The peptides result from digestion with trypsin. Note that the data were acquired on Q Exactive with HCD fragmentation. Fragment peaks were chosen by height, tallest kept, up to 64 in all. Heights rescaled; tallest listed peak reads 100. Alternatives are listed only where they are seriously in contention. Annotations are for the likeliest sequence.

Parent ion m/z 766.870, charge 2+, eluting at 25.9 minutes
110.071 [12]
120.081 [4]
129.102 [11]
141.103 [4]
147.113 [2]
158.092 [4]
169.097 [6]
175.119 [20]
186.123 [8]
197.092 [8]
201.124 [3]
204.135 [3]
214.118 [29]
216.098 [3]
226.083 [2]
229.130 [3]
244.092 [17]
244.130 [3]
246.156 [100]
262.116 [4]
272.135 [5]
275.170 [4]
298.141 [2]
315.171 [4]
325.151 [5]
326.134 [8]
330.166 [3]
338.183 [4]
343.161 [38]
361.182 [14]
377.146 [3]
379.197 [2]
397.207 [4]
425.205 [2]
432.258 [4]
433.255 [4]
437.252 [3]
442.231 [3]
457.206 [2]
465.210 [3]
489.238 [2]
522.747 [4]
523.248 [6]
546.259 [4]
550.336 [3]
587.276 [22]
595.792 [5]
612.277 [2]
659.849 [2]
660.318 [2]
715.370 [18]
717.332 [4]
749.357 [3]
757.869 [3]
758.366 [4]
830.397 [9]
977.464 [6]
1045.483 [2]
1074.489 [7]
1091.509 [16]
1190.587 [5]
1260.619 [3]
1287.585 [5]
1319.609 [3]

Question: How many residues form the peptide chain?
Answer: The peptide has 13 residues.

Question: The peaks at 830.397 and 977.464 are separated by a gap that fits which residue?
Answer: Measured gap 147.067 versus residue mass 147.068: a match to phenylalanine (F).

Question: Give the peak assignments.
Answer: imm F at 120.081, y1-17 at 158.092, y1 at 175.119, a2 at 186.123, b2-17 at 197.092, b2 at 214.118, internal NE-28 at 216.098, internal NE-18 at 226.083, y2-17 at 229.130, internal NE at 244.092, internal DK at 244.130, y2 at 246.156, internal NF at 262.116, a3 at 315.171, b3-18 at 325.151, b3-17 at 326.134, b3 at 343.161, y3 at 361.182, internal NFD at 377.146, b4-17 at 425.205, b4 at 442.231, internal NEVN at 457.206, y8^2 at 489.238, y9^2 at 546.259, y5 at 587.276, y10^2 at 595.792, y11^2 at 660.318, y6 at 715.370, y12^2 at 717.332, p-18^2 at 757.869, p-17^2 at 758.366, y7 at 830.397, y8 at 977.464, y9-17 at 1074.489, y9 at 1091.509, y10 at 1190.587, b11 at 1287.585, y11 at 1319.609

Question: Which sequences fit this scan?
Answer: VNEVNFDKPEN[Deamidated]AR (99%)

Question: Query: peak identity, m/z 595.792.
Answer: Assignment for m/z 595.792: y10^2, i.e. the last 10 residues (VNFDKPENAR), charge 2+.